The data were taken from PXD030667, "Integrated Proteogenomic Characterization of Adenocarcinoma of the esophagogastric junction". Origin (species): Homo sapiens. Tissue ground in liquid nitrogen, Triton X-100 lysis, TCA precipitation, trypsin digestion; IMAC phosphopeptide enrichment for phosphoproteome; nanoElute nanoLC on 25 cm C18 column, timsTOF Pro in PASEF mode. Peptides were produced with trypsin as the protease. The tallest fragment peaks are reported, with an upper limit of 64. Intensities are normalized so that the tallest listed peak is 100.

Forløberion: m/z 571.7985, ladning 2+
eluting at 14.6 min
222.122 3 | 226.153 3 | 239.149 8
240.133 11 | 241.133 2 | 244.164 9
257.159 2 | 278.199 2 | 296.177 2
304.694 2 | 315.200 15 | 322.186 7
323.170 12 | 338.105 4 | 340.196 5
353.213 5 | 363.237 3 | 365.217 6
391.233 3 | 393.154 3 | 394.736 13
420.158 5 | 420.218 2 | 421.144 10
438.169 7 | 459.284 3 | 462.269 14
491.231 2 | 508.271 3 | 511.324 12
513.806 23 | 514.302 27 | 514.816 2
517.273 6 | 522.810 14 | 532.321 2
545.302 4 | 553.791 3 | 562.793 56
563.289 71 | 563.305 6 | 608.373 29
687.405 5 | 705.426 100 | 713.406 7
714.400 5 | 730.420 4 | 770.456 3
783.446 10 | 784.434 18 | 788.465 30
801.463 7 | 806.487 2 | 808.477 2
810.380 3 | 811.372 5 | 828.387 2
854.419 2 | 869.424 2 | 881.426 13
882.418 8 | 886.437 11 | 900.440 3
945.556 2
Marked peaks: [(244.164, "y2"), (315.200, "y3"), (511.324, "y5"), (608.373, "y6"), (304.694, "y6 2+"), (705.426, "y7"), (353.213, "y7 2+"), (886.437, "y8"), (257.159, "b2"), (438.169, "b3"), (828.387, "b7"), (226.153, "y2-H2O"), (296.177, "y6-NH3 2+"), (788.465, "y8-H3PO4"), (869.424, "y8-NH3"), (394.736, "y8-H3PO4 2+"), (239.149, "b2-H2O"), (240.133, "b2-NH3"), (340.196, "b3-H3PO4"), (420.158, "b3-H2O"), (421.144, "b3-NH3"), (730.420, "b7-H3PO4"), (810.380, "b7-H2O"), (811.372, "b7-NH3"), (801.463, "b8-H3PO4"), (881.426, "b8-H2O"), (882.418, "b8-NH3"), (522.810, "precursor-H3PO4 2+"), (562.793, "precursor-H2O 2+"), (563.289, "precursor-NH3 2+"), (365.217, "internal PPVA"), (391.233, "internal PPPV"), (462.269, "internal PPPVA")]
Shortlist:
* QKT(+79.97)PPPVAPK (near certain)
Calculated monoisotopic mass: 1141.5897 Da | Precursor mass error: -6.3 ppm | Share of listed intensity explained: 73% | Cleavages seen: 6 of 9 | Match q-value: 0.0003 | Protein match: Synaptopodin-2 (SYNPO2, Q9UMS6) | Residues: 753-762 | Protein's organism: Homo sapiens | Neutral mass: 1141.582 Da | Order not shown by the fragments: Q1-K2, P6-V7, P9-K10